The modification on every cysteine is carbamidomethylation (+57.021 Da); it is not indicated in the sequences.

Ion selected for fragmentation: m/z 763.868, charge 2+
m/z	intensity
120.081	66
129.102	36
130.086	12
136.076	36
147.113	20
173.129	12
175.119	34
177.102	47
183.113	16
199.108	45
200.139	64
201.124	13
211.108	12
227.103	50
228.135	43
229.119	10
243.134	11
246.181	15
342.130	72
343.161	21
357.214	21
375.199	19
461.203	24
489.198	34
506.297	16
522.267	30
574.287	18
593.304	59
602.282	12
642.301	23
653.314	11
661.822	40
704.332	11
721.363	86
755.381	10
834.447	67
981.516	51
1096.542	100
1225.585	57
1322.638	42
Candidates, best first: {"GFPEDFLQAFAER": "confident"}
Modified residues: none | Elemental formula: C71H99N17O21 | Theoretical neutral mass: 1525.7201 Da | Precursor neutral mass: 1525.721 Da | Residues the ladder does not order: G1-F2, A11-E12
Peak labels:
F immonium: 120.081
y1: 175.119
a2: 177.102
internal PE-CO: 199.108
internal PE: 227.103
internal PED: 342.130
y3: 375.199
internal FPED: 489.198
y4: 522.267
y5: 593.304
internal PEDFL: 602.282
y11-NH3^2+: 653.314
y11^2+: 661.822
y6-NH3: 704.332
y6: 721.363
y7: 834.447
y8: 981.516
y9: 1096.542
y10: 1225.585
y11: 1322.638

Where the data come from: Peptides were generated by digestion with trypsin. Instrument = Orbitrap Exploris 480; fragmentation = HCD.